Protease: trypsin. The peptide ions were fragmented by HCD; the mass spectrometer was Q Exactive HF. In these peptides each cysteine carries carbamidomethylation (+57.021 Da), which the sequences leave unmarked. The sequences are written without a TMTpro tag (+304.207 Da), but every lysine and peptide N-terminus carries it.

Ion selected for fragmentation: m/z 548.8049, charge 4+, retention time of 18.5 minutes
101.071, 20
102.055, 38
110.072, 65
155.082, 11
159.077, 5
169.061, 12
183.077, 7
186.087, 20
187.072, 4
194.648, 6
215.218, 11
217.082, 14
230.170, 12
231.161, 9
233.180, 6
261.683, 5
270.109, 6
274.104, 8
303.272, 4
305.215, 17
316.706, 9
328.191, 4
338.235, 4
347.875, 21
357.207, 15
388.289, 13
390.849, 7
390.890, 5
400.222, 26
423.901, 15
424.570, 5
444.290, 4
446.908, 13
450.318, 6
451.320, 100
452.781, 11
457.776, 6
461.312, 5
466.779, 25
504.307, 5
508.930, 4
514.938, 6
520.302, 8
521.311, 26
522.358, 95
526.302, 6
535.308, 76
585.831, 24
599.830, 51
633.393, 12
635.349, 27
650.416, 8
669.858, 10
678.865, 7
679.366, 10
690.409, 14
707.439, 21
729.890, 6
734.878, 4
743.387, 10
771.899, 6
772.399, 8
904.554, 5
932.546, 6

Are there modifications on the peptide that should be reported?
No, none.

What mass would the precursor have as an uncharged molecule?
The calculation (m/z − 1.00728) × 4 returns 2191.190 Da.

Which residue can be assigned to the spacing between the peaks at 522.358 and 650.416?
Difference 128.058, in line with glutamine (Q) (residue mass 128.059).

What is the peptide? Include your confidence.
RPLSSSHEASEGQAK
Probability: 99%
Other contenders: none

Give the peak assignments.
101.071 → Q immonium
102.055 → E immonium
110.072 → H immonium
159.077 → int. AS
169.061 → int. EG-H2O
186.087 → int. GQ
187.072 → int. EG
217.082 → int. SE
231.161 → b1^2
261.683 → y2^2
274.104 → int. SEG
305.215 → intact tag
357.207 → b7^3
400.222 → b8^3
423.901 → b9^3
451.320 → y1
457.776 → b6-H2O^2
461.312 → b1
466.779 → b6^2
514.938 → b12^3
522.358 → y2
526.302 → b7-H2O^2
535.308 → b7^2
599.830 → b8^2
633.393 → y3-NH3
635.349 → b9^2
650.416 → y3
669.858 → b10-H2O^2
678.865 → b10^2
679.366 → b10^2 13C
690.409 → y4-NH3
707.439 → y4
734.878 → b11-NH3^2
743.387 → b11^2
771.899 → b12^2
772.399 → b12^2 13C
904.554 → a6
932.546 → b6

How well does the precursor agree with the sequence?
The theoretical m/z is 548.8033, which gives an error of +2.8 ppm.

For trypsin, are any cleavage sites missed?
No missed cleavages.